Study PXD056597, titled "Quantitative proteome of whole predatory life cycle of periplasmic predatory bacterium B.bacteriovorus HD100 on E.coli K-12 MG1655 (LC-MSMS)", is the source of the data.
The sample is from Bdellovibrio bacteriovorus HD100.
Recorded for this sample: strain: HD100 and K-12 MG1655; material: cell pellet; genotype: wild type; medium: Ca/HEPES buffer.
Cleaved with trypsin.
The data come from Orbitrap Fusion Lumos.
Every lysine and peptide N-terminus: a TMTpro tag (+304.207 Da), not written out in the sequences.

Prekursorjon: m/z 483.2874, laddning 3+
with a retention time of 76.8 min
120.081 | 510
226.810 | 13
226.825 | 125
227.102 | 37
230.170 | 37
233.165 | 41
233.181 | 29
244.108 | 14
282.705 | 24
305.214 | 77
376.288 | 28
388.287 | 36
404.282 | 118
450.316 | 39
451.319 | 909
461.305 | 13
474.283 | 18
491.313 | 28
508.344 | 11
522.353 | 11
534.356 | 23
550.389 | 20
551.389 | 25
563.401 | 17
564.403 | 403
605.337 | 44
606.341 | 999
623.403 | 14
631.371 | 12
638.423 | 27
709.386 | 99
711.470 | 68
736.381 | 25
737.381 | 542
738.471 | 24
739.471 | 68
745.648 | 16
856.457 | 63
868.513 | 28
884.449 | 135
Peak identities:
m/z 606.34: b3
m/z 451.32: y1
m/z 737.38: b4
m/z 120.08: imm(F)
m/z 564.40: y2
m/z 884.45: b5
m/z 404.28: b1
m/z 709.39: a4
m/z 305.21: whole tag
m/z 711.47: y3
m/z 856.46: a5
m/z 491.31: b2
m/z 376.29: a1
m/z 282.71: y2^2
Proposed peptides: {"VSDMFLK": 0.98}
Modifications: only the fixed ones | Theoretical neutral mass: 1446.8402 Da | Precursor error: +0.1 ppm | Intensity explained: 84% | Bonds covered: 6 of 6 | From protein: Carboxyl-terminal protease (ctpA, Q6MRC0) | Species: Bdellovibrio bacteriovorus | Observed mass: 1446.840 Da | Residues the ladder does not order: none